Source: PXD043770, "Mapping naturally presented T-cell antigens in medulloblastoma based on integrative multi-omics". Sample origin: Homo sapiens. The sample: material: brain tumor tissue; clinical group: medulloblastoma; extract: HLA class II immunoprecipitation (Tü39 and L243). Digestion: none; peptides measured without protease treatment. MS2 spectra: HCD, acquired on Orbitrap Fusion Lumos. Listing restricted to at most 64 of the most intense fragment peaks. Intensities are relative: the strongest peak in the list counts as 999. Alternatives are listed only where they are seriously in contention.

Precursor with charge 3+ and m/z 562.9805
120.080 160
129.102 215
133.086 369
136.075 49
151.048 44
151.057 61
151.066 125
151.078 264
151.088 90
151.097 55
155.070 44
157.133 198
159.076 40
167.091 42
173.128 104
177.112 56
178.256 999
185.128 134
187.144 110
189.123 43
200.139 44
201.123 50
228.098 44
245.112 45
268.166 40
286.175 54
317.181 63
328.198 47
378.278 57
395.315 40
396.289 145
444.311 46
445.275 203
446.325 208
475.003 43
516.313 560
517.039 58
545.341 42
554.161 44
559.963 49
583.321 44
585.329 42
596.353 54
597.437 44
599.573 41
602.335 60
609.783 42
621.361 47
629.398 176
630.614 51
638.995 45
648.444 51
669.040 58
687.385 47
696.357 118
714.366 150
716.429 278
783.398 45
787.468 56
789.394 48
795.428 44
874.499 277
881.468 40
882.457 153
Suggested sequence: LATLADEVSASLAKQGL
Confidence: secure, 99%
Modifications: none; Elemental formula: C73H127N19O26; Precursor error: -0.2 ppm; Bonds covered: 12 of 16; Taxon: Homo sapiens; Precursor neutral mass: 1685.920 Da; Residues the ladder does not order: L1-A2, L4-D6, G16-L17
Peak assignments:
157.133	a(2)
185.128	b(2)
189.123	y(2)
268.166	b(3)-H2O
286.175	b(3)
317.181	y(3)
328.198	int AKQ
445.275	y(4)
516.313	y(5)
585.329	b(6)
629.398	y(6)
696.357	b(7)-H2O
714.366	b(7)
716.429	y(7)
787.468	y(8)
795.428	b(8)-H2O
874.499	y(9)
882.457	b(9)-H2O